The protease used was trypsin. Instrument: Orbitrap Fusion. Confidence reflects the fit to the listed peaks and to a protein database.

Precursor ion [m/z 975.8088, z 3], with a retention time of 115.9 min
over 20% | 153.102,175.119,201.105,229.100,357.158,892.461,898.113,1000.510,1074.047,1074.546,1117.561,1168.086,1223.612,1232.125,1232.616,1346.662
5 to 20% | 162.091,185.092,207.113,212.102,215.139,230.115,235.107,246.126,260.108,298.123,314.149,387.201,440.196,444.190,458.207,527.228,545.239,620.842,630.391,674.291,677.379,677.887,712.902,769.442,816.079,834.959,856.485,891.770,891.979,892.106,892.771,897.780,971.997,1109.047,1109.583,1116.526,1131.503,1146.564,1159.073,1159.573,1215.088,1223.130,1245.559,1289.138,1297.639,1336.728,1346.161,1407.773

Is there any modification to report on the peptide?
Yes, the peptide carries carbamidomethylation on C10.

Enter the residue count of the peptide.
It has 26 residues.

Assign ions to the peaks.
1168.086  y21++
1117.561  y20++
1000.510  y18++
1074.546  y19++ 13C
1232.616  y22++ 13C
357.158  internal-PMQ
1074.047  y19++
201.105  internal-PM-CO
1232.125  y22++
229.100  internal-PM
1223.612  y22-NH3++
898.113  y24+++ 13C
175.119  y1
1346.662  y24++ 13C
1297.639  y23++
856.485  y7
971.997  y17++
458.207  internal-PMQT
314.149  b3-H2O
207.113  a2
712.902  y13++
769.442  y14++
897.780  y24+++
630.391  y5
1159.573  y21-NH3++
834.959  y15++
1346.161  y24++
235.107  b2
260.108  internal-MQ
212.102  internal-QT-H2O
620.842  y11++
891.979  y16++
674.291  b6-H2O
1407.773  y13-NH3
230.115  internal-QT
444.190  internal-SPMQ
185.092  internal-SP
1109.047  y20-NH3++
677.379  y12++
215.139  internal-LT
545.239  internal-PMQTS
1159.073  y21-H2O++
1336.728  y12-NH3

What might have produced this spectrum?
FSPMQTSFGC[Carbamidomethyl]NMLALNGGRPEQLTLR 99%